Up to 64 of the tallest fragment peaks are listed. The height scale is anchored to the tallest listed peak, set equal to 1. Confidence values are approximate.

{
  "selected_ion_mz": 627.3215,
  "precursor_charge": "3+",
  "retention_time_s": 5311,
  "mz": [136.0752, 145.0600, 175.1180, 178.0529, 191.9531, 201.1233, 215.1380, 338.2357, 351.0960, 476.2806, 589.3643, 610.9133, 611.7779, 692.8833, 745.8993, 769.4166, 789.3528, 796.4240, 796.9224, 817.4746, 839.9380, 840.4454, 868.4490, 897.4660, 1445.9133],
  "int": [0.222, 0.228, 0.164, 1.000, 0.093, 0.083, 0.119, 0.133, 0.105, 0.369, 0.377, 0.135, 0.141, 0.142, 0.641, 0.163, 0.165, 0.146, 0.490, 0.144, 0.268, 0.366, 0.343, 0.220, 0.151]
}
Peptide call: SGGSTGERPFSDIITSIR (confidence 0.90)
Formula: C79H130N24O29 | Monoisotopic mass: 1878.9436 Da | Share of listed intensity explained: 51% | Cleavages seen: 8 of 17 | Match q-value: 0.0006
Peak identities:
145.0600: b2
175.1180: y1
201.1233: internal SI
215.1380: internal IT
476.2806: y4
589.3643: y5
745.8993: y13 2+
796.4240: y14 2+
817.4746: y7
839.9380: y15 2+
840.4454: y15 2+ isotope
868.4490: y16 2+

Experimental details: Recorded for this sample: organism: bacterioplankton community (unclassified bacteria); material: seawater, 0.2-3 µm filter fraction (free-living bacteria); setting: coastal North Sea, 1 m depth, spring phytoplankton bloom; time: sampling day 7; time of day: 9 pm (late); fraction: gel slice 20. The proteins underwent trypsin digestion. Fragmentation was carried out by HCD, with Q Exactive as the instrument.